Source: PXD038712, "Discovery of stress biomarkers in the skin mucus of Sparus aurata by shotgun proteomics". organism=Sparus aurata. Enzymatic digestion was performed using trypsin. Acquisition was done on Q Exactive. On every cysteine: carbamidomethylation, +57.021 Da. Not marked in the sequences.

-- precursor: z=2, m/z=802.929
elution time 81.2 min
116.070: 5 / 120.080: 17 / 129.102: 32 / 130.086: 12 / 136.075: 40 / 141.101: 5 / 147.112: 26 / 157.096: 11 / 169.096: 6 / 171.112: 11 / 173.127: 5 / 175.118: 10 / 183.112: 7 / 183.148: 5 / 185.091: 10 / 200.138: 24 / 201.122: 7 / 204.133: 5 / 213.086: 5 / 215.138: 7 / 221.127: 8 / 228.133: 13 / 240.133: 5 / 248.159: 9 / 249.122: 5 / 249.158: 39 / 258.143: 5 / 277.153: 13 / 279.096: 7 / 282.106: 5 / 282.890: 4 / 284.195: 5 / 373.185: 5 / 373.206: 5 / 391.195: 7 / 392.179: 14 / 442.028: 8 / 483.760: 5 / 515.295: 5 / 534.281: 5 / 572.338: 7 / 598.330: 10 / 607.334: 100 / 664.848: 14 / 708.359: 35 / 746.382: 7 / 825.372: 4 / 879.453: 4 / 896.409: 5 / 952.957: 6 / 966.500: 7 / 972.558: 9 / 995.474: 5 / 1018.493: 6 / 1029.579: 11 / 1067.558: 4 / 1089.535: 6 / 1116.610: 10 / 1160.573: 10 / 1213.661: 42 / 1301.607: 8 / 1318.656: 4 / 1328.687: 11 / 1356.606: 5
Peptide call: LYDPSGPFRPNLTK
Certainty: 0.99
Modified residues: none
Calculated mass: 1603.8358 Da
Bonds covered: 9 of 13
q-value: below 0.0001
Protein's organism: Sparus aurata
Measured neutral mass: 1603.843 Da
Order not fixed by the main ion series: P7-R9, P10-L12
Fragment matches: y1 at 147.112, y2 at 248.159, y5 at 572.338, y8 at 972.558, y9 at 1029.579, y9(2+) at 515.295, y10 at 1116.610, y11 at 1213.661, y11(2+) at 607.334, y12 at 1328.687, y12(2+) at 664.848, y13(2+) at 746.382, b2 at 277.153, b3 at 392.179, y1-H2O at 129.102, y1-NH3 at 130.086, y11-H2O(2+) at 598.330, a2 at 249.158, internal-PS-CO at 157.096, internal-PS at 185.091, internal-NL-CO at 200.138, internal-DP at 213.086, internal-LT at 215.138, internal-NL at 228.133, internal-YD at 279.096, F immonium at 120.080, Y immonium at 136.075
Another precursor seems to contribute: VALYAATEANDEIVK, 2+, precursor 803.92. Ions: b2 at 171.112, b3 at 284.195, y9 at 1018.493, y10 at 1089.535, y11 at 1160.573